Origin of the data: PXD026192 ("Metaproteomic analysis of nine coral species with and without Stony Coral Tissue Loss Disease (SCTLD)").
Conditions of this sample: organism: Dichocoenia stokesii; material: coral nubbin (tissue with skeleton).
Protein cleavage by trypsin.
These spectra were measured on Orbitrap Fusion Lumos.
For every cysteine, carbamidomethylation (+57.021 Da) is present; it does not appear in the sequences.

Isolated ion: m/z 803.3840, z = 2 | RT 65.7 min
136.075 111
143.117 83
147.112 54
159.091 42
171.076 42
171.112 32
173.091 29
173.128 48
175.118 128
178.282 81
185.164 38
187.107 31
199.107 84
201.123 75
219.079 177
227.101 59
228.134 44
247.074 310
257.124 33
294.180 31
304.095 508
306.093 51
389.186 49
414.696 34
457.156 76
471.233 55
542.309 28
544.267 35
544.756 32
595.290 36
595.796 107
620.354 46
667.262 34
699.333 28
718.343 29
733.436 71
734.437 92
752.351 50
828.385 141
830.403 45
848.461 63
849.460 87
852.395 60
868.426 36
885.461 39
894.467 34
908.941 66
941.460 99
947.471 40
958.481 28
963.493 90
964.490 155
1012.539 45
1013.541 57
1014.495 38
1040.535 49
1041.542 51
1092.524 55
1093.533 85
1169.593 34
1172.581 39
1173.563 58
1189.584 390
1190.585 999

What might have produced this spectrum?
DMGIPEDDINALFR
Probability: 99%

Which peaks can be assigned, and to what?
b3+: 304.095
y10+: 1189.584
b2+: 247.074
a2+: 219.079
y1+: 175.118
y8+: 963.493
internal-PEDD: 457.156
y6+: 733.436
y7+: 848.461
y9+: 1092.524
y5+: 620.354
y10++: 595.290

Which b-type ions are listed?
b2 and b3.

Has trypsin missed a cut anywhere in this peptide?
No missed cleavages.

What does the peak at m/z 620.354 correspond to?
What appears at m/z 620.354 is y5+, namely the last 5 residues (NALFR), charge 1+.